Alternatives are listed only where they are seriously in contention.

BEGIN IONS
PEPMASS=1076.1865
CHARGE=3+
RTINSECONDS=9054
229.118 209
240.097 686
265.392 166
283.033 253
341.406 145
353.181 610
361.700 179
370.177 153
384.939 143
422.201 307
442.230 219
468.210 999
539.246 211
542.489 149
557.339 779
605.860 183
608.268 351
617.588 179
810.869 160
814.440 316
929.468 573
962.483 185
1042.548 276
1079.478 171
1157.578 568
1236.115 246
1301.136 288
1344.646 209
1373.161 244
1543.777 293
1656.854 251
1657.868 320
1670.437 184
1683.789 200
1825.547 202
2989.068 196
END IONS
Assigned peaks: 557.339 is y5, 814.440 is y7 +QE, 929.468 is y8 +D, 1042.548 is y9 +I, 1157.578 is y10 +D, 1543.777 is y13 +C(+57.02)LL, 1656.854 is y14 +L, 1301.136 is y22²⁺, 1344.646 is y23²⁺ +S, 240.097 is b2 +(-17.03)-QQ, 353.181 is b3 +L, 468.210 is b4 +D, 539.246 is b5 +A, 608.268 is b6-H2O, 229.118 is int(LD), 1657.868 is y14 iso1
Top hit: (-17.03)-QQLDASMADTFLEHLC(+57.02)LLDIDQEPITAR, probability 90%
Modified residues: cyclisation to pyroglutamate on the N-terminus and carbamidomethylation on C16
Elemental formula: C139H220N36O48S2
Monoisotopic mass: 3225.5322 Da
Mass error: +1.7 ppm
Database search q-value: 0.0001
Source protein: Pyruvate kinase (PKLR, A0A671X2R5)
Position in protein: 68-95
Taxon: Sparus aurata
Measured neutral mass: 3225.538 Da
Order not fixed by the main ion series: Q1-Q2, M7-H14, C16-L18, Q22-E23, P24-R28

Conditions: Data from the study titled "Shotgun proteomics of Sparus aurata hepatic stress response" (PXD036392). The material is from Sparus aurata. Sample conditions: material: liver; trial: net handling; time: 45 days. Enzyme: trypsin. Note that the instrument was Q Exactive.